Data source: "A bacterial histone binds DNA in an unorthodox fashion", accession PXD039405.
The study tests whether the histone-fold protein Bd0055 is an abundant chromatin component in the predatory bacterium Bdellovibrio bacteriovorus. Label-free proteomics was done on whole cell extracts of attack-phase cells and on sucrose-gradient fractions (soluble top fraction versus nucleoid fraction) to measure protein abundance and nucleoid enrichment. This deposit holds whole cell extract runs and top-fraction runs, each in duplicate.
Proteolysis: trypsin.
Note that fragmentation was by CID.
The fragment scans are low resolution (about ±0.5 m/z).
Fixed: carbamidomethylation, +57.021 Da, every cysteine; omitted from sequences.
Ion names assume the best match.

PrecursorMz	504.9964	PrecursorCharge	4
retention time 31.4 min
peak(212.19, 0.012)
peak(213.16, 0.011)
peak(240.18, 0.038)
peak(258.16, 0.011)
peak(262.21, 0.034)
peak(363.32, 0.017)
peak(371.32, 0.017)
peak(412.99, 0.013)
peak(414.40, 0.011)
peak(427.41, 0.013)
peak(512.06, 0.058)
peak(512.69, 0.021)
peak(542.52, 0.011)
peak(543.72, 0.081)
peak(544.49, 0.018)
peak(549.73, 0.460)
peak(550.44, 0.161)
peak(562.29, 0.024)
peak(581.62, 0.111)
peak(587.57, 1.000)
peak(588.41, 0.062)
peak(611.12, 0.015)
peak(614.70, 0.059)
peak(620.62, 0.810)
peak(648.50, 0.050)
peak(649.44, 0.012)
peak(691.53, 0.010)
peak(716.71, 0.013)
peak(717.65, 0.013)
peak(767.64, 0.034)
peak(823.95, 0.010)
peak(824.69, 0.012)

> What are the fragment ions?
{"y4": 562.29, "y11^2": 648.50, "y13^2 +TH": 767.64, "y13^3": 512.06, "y14^3 +I": 549.73, "y15^3 +I": 587.57, "b3-18": 240.18, "y14-18^3 or b11-17^2": 543.72, "y15-18^3 or y15-17^3": 581.62, "b12^2 or y16^3": 620.62}

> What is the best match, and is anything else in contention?
GTVIITHGHGEHSESYHR
Est. probability: 0.99

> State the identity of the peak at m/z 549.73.
The identity of the m/z 549.73 peak is y14^3: the last 14 residues (ITHGHGEHSESYHR), charge 3+.

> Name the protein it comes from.
Lysophospholipase (B9G79_03735, A0A1Z3N5J5, Bdellovibrio bacteriovorus), residues 29 to 46.

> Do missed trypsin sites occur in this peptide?
Missed sites: 0.